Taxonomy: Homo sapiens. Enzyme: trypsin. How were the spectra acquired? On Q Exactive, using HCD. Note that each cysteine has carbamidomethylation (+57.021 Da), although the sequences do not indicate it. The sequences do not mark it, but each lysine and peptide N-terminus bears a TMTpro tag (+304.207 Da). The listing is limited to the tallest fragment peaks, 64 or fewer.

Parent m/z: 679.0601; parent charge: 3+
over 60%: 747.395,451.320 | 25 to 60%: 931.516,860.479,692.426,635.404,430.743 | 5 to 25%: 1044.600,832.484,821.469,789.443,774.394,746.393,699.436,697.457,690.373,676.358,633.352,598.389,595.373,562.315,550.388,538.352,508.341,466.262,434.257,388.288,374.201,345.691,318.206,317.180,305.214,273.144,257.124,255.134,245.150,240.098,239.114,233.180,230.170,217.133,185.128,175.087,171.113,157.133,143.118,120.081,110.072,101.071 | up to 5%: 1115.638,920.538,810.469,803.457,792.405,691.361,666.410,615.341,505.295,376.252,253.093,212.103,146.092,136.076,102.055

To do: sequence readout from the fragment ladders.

Given a precursor m/z of 679.0601 and a charge of 3+, the neutral mass equals 2034.158 Da.

Series: y; read from: C-terminus; start: water plus a proton (19.018):
y1 451.320: +432.302 = K(+304.21)
y2 538.352: +87.032 = S
y3 635.404: +97.052 = P
y4 692.426: +57.022 = G
y5 821.469: +129.043 = E
y6 920.538: +99.069 = V
The gap from the last y ion to the whole peptide (MH+) is 1114.63, which corresponds to an unresolved gap

b series, read from the N-terminus, starting from a proton (1.007):
b1 434.257: +433.250 = E with the terminal +304.21
b2 505.295: +71.038 = A
b3 562.315: +57.020 = G
b4 633.352: +71.037 = A
b5 690.373: +57.021 = G
b6 747.395: +57.022 = G
b7 860.479: +113.084 = L/I
b8 931.516: +71.037 = A
b9 1044.600: +113.084 = L/I
b10 1115.638: +71.038 = A

The peptide matched here is EAGAGGLAIAVEGPSK; its mass is calculated as 2034.161 Da. Telling L from I takes more than these masses.

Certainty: high, 99%
Matched peaks: 747.395 (b6) | 451.320 (y1) | 931.516 (b8) | 692.426 (y4) | 635.404 (y3) | 860.479 (b7) | 538.352 (y2) | 305.214 (intact tag) | 562.315 (b3) | 821.469 (y5) | 633.352 (b4) | 143.118 (GL-CO internal) | 185.128 (LA internal) | 318.206 (y3²⁺) | 257.124 (AGAG internal) | 690.373 (b5) | 434.257 (b1) | 832.484 (a7) | 157.133 (LA-CO internal) | 171.113 (GL internal) | 1044.600 (b9) | 803.457 (y5-H2O) | 505.295 (b2) | 615.341 (b4-H2O) | 920.538 (y6) | 1115.638 (b10) | 102.055 (immonium E)